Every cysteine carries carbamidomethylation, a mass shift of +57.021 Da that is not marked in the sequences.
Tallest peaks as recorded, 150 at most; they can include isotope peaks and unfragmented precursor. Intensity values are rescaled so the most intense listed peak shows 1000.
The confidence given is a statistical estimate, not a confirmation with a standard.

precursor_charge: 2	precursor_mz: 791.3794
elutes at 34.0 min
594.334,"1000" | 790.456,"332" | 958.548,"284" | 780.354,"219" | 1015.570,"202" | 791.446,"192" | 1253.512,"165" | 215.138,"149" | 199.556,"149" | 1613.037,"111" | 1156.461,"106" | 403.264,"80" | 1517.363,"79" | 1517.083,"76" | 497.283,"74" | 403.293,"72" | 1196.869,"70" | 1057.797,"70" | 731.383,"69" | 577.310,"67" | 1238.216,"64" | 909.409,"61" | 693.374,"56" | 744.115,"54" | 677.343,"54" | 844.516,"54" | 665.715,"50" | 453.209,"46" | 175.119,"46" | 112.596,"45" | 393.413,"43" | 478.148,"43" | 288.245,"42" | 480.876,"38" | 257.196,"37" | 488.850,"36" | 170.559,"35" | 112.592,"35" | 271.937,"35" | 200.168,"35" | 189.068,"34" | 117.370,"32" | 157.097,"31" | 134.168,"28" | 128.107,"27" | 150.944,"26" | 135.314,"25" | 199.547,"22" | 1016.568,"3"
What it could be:
* GMM[Oxidation]GSSGPAPVPPPAGR, probability 80%
* GM[Oxidation]MGSSGPAPVPPPAGR, probability 10%
Interpreted peaks, taking the likeliest candidate: 175.119 y(1), 497.283 y(5), 594.334 y(6), 958.548 y(10), 1015.570 y(11), 189.068 b(2), 577.310 y(6)-NH3, 1016.568 y(11)+i

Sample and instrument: The sample under study is from Schistosoma mansoni. Recorded for this sample: material: esophageal fragment of adult worm; time: adult, 45 days after mouse infection. The digest was prepared with trypsin. The instrument was Q Exactive HF.